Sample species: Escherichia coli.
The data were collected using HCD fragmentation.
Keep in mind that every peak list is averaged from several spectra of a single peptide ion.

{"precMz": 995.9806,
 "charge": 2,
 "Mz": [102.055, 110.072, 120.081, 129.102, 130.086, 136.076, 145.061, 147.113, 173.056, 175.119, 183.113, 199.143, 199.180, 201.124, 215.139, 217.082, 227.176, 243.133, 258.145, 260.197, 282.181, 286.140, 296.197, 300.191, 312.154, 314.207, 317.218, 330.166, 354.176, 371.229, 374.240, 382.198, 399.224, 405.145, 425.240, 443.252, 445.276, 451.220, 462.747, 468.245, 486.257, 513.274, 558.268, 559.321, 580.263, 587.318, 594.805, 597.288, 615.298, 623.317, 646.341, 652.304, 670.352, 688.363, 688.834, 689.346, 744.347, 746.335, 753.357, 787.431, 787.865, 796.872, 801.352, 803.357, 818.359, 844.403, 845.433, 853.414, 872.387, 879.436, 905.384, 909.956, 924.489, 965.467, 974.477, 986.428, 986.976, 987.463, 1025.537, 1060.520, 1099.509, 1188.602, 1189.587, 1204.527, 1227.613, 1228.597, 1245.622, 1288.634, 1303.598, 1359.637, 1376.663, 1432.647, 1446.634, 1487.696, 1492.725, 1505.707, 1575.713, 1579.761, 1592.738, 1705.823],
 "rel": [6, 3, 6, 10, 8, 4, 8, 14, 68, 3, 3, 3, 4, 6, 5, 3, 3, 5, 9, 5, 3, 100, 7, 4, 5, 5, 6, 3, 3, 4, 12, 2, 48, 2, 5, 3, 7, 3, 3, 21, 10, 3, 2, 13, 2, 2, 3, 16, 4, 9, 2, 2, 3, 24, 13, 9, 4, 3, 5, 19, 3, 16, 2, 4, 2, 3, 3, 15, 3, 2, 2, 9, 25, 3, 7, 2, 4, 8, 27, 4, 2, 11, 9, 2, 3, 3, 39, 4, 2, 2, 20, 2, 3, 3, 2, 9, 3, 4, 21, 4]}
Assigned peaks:
147.113: y1 +K
260.197: y2 +L
317.218: y3 +G
374.240: y4 +G
445.276: y5 +A
559.321: y6 +N
688.363: y7 +E
787.431: y8 +V
924.489: y9 +H
462.747: y9++
1025.537: y10 +T
513.274: y10++
1188.602: y11 +Y
594.805: y11++
1245.622: y12 +G
623.317: y12++
1376.663: y13 +M
688.834: y13++
1505.707: y14 +E
753.357: y14++
1592.738: y15 +S
796.872: y15++
1705.823: y16 +L
853.414: y16++
909.956: y17++ +I
173.056: b1 +(+43.01)-E
286.140: b2 +I
399.224: b3 +L
486.257: b4 +S
615.298: b5 +E
746.335: b6 +M
803.357: b7 +G
1204.527: b10 +YTH
1303.598: b11 +V
652.304: b11++
1432.647: b12 +E
129.102: y1-H2O
130.086: y1-NH3
300.191: y3-NH3
670.352: y7-H2O
1227.613: y12-H2O
1228.597: y12-NH3
1359.637: y13-NH3
1487.696: y14-H2O
744.347: y14-H2O++
1575.713: y15-NH3
787.865: y15-H2O++
844.403: y16-H2O++
468.245: b4-H2O
597.288: b5-H2O
145.061: a1
258.145: a2
371.229: a3
986.976: parent-H2O++
987.463: parent-NH3++
183.113: int. LS-H2O
199.180: int. IL-CO
201.124: int. LS
217.082: int. SE
227.176: int. IL
296.197: int. ILS-H2O
312.154: int. LSE-H2O
314.207: int. ILS
330.166: int. LSE
405.145: int. SEMG
443.252: int. ILSE
102.055: imm. E
110.072: imm. H
136.076: imm. Y
689.346: y13++ iso1
1189.587: y11 iso1
Peptide: (+43.01)-EILSEMGYTHVENAGGLK [99%]
Mods: carbamylation on the N-terminus | Elemental formula: C85H135N23O30S | From protein: Thiosulfate sulfurtransferase PspE (pspE, P23857) | Taxon: Escherichia coli | Residues the ladder does not order: none